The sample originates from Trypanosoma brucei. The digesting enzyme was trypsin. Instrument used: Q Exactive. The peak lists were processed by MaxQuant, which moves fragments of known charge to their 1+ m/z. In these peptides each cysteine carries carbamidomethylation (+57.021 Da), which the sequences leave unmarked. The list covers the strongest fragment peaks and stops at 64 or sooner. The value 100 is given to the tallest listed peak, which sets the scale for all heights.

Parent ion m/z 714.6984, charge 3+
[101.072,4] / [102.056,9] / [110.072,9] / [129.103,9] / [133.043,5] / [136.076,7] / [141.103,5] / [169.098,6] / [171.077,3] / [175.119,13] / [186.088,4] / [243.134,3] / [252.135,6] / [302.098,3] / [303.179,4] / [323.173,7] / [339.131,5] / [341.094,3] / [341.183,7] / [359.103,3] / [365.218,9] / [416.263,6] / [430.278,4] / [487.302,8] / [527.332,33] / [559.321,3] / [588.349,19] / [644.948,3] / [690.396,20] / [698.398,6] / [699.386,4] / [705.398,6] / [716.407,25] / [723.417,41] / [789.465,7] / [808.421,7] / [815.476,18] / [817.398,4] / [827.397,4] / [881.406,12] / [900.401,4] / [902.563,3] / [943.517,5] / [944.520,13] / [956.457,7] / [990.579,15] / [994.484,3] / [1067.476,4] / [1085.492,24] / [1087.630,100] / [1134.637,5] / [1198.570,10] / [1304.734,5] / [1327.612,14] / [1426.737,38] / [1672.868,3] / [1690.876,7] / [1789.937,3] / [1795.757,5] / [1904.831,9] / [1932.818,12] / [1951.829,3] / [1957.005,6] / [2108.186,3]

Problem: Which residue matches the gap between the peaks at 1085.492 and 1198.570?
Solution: Gap of 113.078 observed, consistent with residue mass 113.084 for leucine or isoleucine (L/I).

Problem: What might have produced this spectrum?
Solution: GQGTRPTEEELEVQTALQR
Confidence: 99%

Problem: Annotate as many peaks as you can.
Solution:
ion	m/z
Imm-Q	101.072
Imm-E	102.056
y1	175.119
b2	186.088
y2	303.179
y3	416.263
y4	487.302
y5	588.349
y6-H2O	698.398
y6-NH3	699.386
y6	716.407
y7	815.476
b8	827.397
y8	944.520
b10-H2O	1067.476
b10	1085.492
b11	1198.570
b12	1327.612
y17	1957.005

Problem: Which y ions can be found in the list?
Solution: y1, y2, y3, y4, y5, y6, y7, y8 and y17.

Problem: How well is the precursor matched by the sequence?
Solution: The computed m/z is 714.6977; the error is therefore +1.0 ppm.